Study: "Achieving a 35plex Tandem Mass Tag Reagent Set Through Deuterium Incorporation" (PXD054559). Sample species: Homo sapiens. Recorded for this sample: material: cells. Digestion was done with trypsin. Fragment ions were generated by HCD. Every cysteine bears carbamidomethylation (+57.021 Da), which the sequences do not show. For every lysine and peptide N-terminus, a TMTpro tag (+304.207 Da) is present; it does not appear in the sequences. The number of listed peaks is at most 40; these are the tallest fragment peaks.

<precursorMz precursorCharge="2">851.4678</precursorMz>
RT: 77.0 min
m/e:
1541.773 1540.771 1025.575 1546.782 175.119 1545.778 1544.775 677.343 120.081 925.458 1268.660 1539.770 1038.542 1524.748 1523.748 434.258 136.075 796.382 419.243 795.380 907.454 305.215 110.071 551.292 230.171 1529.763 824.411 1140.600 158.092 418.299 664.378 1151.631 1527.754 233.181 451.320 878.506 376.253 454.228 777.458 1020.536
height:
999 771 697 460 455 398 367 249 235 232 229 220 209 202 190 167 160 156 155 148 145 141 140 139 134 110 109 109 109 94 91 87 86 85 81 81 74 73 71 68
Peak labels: 120.081 = Imm-F | 158.092 = y(1)-NH3 | 175.119 = y(1) | 305.215 = tag ion | 434.258 = b(1) | 551.292 = y(4) | 664.378 = y(5) | 677.343 = b(3) | 777.458 = y(6) | 824.411 = b(4) | 878.506 = y(7) | 907.454 = b(5)-H2O | 925.458 = b(5) | 1020.536 = b(6)-H2O | 1025.575 = y(8) | 1038.542 = b(6) | 1140.600 = y(9) | 1151.631 = b(7) | 1268.660 = y(10)
Match: EQDFTLIFQTR [probable, 90%]
Modified residues: only the fixed ones
Theoretical neutral mass: 1700.9058 Da
Explained intensity: 42%
Backbone bonds with an ion: 8 of 10
Residues whose order the peaks leave open: F8-T10